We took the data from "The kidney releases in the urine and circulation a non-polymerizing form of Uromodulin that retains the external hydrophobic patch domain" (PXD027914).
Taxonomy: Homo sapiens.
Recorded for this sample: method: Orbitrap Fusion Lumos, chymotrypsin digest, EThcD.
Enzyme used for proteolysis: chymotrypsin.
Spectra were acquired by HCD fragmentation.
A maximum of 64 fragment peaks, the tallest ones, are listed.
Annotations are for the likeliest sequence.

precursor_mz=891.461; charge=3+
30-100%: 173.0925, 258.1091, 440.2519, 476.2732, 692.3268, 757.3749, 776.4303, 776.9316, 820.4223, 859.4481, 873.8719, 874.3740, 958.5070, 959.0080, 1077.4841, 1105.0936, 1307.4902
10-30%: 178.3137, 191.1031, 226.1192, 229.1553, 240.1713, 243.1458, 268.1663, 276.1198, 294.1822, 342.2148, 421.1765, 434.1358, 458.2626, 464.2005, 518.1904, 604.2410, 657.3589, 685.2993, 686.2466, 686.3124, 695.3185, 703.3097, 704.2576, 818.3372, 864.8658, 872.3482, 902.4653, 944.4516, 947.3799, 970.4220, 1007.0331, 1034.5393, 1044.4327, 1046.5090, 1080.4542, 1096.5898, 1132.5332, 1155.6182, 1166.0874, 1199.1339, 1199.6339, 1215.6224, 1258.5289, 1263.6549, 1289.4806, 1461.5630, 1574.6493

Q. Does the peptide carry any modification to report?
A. The answer is no.

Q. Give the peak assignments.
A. y_2 (276.1198), y_4 (464.2005), y_7 (757.3749), y_20^2 (1166.0874), y_21^2 (1215.6224), b_2 (243.1458), b_3 (342.2148), b_6 (657.3589), b_7 (820.4223), b_9 (1046.5090), b_16^2 (958.5070), b_17^2 (1007.0331), b_19^2 (1105.0936), b_20^2 (1155.6182), b_21^2 (1199.1339), b_22^2 (1263.6549), y_2-H2O (258.1091), b_2-NH3 (226.1192), b_19-NH3^2 (1096.5898), int. PPV (294.1822), b_16^2 iso1 (959.0080), b_21^2 iso1 (1199.6339)

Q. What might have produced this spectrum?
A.
  NKVSEVYPEKEELKELPPVTSEQ - 99%

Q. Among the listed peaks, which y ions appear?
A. y2, y4, y7, y20 and y21.

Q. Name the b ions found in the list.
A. b2, b3, b6, b7, b9, b16, b17, b19, b20, b21 and b22.